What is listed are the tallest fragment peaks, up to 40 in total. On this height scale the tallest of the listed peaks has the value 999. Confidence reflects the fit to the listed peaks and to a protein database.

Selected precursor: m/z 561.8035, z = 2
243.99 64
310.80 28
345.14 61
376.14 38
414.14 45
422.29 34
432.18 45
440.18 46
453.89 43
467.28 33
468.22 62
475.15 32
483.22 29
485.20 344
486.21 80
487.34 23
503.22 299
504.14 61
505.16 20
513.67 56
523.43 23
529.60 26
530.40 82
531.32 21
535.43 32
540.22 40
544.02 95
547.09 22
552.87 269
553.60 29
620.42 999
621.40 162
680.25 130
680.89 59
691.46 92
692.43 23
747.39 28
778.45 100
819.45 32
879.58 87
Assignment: NETSAPFK(tmt)
ID confidence: near certain
Alternatives: none found
PTMs: a TMT 6/10/11-plex tag on K8
Error: +0.4 ppm
Bonds covered: 6 of 7
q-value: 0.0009
Protein: Bifunctional glutamate/proline--tRNA ligase (EPRS1, P07814)
Residues: 726-733
Organism: Homo sapiens
Measured neutral mass: 1121.592 Da
What each peak is:
ion	m/z
y1	376.14
y2	523.43
y3	620.42
y4	691.46
y5	778.45
y6	879.58
b2	243.99
b3	345.14
b4	432.18
b5	503.22
b7	747.39
b4-H2O	414.14
b5-H2O	485.20
p-H2O²⁺	552.87
b5+i	504.14
y3+i	621.40
y4+i	692.43

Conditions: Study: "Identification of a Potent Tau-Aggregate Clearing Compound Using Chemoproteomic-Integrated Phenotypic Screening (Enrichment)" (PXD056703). The sample comes from Homo sapiens. Conditions of this sample: strain: SH-SY5Y; material: cell lysate; extract: streptavidin enrichment of probe-labelled proteins. Proteins were proteolysed with trypsin. Spectra from Orbitrap Fusion Lumos, fragmentation method CID. Fragment tolerance: 0.5 m/z.